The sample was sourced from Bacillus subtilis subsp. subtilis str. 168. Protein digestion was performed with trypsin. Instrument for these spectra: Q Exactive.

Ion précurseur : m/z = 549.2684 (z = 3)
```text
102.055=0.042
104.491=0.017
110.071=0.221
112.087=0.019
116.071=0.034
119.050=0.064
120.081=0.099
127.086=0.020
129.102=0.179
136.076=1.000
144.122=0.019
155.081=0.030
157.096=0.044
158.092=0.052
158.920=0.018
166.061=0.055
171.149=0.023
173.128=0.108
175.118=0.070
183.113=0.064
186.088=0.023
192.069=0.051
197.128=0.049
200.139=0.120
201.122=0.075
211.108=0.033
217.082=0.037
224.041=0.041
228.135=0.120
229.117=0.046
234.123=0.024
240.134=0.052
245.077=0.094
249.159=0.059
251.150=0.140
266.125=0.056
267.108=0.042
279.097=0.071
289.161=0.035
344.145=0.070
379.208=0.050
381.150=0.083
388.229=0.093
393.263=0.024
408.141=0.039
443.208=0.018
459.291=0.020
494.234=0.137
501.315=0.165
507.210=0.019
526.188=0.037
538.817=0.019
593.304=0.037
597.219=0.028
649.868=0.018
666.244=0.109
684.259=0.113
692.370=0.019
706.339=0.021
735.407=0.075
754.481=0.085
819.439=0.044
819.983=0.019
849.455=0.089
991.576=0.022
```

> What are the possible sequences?
HESGDASINAYLVNR (firm, 99%)

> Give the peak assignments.
Imm-E 102.055
Imm-H 110.071
Imm-R-17 112.087
Imm-Y 136.076
y1-17 158.092
int. SI-28 173.128
y1 175.118
int. SI-18 183.113
int. NA 186.088
int. IN-28 200.139
int. SI 201.122
int. ES 217.082
int. IN 228.135
b2 267.108
y2 289.161
y3 388.229
y4 501.315
b5 526.188
b6 597.219
b7-18 666.244
b7 684.259
y6 735.407
y7 849.455

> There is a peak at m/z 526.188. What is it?
The ion b5 gives the peak at m/z 526.188; it corresponds to the first 5 residues (HESGD), charge 1+.